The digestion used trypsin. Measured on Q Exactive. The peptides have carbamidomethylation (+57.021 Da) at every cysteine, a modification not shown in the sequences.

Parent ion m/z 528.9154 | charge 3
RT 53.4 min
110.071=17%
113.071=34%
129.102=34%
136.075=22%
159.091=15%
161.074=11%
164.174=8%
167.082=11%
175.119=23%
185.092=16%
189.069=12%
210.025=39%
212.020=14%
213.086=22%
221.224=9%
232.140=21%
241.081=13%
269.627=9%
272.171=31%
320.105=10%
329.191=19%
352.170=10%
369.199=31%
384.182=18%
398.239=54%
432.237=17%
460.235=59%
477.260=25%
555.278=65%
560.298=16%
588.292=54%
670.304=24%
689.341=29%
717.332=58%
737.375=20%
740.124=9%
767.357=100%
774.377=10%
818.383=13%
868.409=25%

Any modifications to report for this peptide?
No.

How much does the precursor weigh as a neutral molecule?
Neutral mass: 1583.724 Da; formula: (m/z − 1.00728) × 3.

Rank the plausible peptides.
RATMQETPDWHGR - confident, 99%

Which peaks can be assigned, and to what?
175.119 (y1), 232.140 (y2), 369.199 (y3), 555.278 (y4), 670.304 (y5), 767.357 (y6), 384.182 (y6++), 868.409 (y7), 329.191 (b3), 460.235 (b4), 588.292 (b5), 717.332 (b6), 818.383 (b7), 352.170 (y3-NH3), 269.627 (y4-NH3++), 432.237 (a4), 560.298 (a5), 689.341 (a6), 185.092 (int(PD-CO)), 213.086 (int(PD)), 110.071 (H immonium), 159.091 (W immonium)

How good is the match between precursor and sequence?
Calculated m/z 528.9160 implies an error of -1.2 ppm.

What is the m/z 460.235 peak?
m/z 460.235 is due to b4, that is, the first 4 residues (RATM), charge 1+.

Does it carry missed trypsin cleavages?
1; cleavage was missed after R1.

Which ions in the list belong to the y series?
y1, y2, y3, y4, y5, y6 and y7.